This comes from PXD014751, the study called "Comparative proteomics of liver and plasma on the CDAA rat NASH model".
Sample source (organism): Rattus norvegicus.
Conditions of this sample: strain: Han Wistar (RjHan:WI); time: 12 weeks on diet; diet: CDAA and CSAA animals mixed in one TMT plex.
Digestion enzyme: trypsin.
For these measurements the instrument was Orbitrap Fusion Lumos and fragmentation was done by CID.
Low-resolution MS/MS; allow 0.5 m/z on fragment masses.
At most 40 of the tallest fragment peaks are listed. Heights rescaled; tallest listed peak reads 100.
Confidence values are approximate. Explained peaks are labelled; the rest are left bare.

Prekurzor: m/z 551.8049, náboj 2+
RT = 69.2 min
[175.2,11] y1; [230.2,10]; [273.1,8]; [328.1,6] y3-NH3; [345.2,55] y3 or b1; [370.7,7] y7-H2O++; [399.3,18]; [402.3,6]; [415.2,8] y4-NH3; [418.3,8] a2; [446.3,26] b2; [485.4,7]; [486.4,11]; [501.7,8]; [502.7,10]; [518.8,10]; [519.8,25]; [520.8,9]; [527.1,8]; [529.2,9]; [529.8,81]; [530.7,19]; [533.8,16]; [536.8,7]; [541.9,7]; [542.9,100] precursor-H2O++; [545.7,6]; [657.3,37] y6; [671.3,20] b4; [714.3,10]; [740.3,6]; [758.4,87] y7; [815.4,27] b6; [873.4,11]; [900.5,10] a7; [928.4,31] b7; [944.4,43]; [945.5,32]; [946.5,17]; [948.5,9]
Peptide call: [+229.1629]-DTPQSGLR
Certainty: firm, 99%
Not ruled out: none
PTMs: a TMT 6/10/11-plex tag on the N-terminus
Elemental formula: C43[13C]4H80N13[15N]O16
Intensity explained: 52%
Bonds covered: 5 of 7
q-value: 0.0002
Protein match: Thioredoxin-related transmembrane protein 1 (Tmx1, A0A8I6A1Z5)
Species: Rattus norvegicus
Measured neutral mass: 1101.595 Da
Order taken from the database: P3-Q4, S5-G6